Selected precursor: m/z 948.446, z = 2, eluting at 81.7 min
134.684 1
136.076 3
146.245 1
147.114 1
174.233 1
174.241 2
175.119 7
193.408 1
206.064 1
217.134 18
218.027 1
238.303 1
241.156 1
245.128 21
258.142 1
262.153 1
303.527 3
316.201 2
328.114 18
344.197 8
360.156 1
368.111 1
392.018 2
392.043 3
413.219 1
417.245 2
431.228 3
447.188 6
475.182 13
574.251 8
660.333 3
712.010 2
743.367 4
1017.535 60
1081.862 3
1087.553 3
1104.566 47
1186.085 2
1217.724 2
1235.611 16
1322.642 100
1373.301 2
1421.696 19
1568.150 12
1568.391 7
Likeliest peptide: DDPFVSMSPFLNELER
Probability correct: 99%
Alternative assignments: none
Molecular formula: C84H126N20O28S
Theoretical neutral mass: 1894.8771 Da
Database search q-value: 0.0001
Observed mass: 1894.877 Da
Residues the ladder does not order: D1-P3, P9-L11, N12-E13, L14-E15
Assigned peaks: {"y(11)": 1322.642, "y(8)": 1017.535, "y(9)": 1104.566, "internal PF": 245.128, "y(12)": 1421.696, "b(3)": 328.114, "internal PF-CO": 217.134, "y(10)": 1235.611, "b(4)": 475.182, "internal PFV": 344.197, "b(5)": 574.251, "y(1)": 175.119, "a(4)": 447.188, "y(5)": 660.333, "internal PFVS": 431.228, "y(3)": 417.245, "internal DPF": 360.156}

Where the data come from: The sample is from Schistosoma mansoni. The sample: material: esophageal fragment; time: adult, 45 days after mouse infection. Cleavage enzyme: trypsin.